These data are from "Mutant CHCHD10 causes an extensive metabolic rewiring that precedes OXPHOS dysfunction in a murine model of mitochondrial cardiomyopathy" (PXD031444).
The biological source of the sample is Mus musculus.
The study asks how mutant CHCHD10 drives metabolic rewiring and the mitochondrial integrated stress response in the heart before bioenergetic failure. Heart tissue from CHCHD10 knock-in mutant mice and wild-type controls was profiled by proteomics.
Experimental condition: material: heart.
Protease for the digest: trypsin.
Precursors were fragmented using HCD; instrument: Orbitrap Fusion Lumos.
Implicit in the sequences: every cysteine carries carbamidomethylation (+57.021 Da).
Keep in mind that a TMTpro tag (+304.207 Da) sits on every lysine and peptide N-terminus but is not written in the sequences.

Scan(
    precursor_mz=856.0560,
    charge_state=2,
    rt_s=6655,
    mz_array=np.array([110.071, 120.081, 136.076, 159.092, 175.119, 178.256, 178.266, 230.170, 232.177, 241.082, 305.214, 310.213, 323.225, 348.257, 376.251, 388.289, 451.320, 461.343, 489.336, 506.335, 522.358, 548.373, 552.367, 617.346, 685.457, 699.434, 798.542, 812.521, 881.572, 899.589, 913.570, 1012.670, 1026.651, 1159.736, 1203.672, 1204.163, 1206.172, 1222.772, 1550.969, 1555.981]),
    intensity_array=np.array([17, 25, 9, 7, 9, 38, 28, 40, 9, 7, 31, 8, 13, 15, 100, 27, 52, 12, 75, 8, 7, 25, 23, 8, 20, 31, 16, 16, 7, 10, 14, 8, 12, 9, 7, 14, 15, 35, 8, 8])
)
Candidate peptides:
* ALPVLTLFTK (confident, 99%)
Modifications: only the fixed ones | Precursor mass error: +2.0 ppm | Cleavages seen: 8 of 9 | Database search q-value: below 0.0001 | Source protein: Glutaredoxin-like protein C5orf63 homolog (Q9CWB7) | Species: Mus musculus | Neutral mass: 1710.097 Da | Order not shown by the fragments: P3-V4
Fragment assignments: imm(F) = 120.081; tag ion = 305.214; internal LPV = 310.213; a1 = 348.257; b1 = 376.251; y1 = 451.320; a2 = 461.343; b2 = 489.336; y2 = 552.367; b4 = 685.457; y3 = 699.434; b5 = 798.542; y4 = 812.521; b6-H2O = 881.572; b6 = 899.589; y5 = 913.570; b7 = 1012.670; y6 = 1026.651; b8 = 1159.736; y8 = 1222.772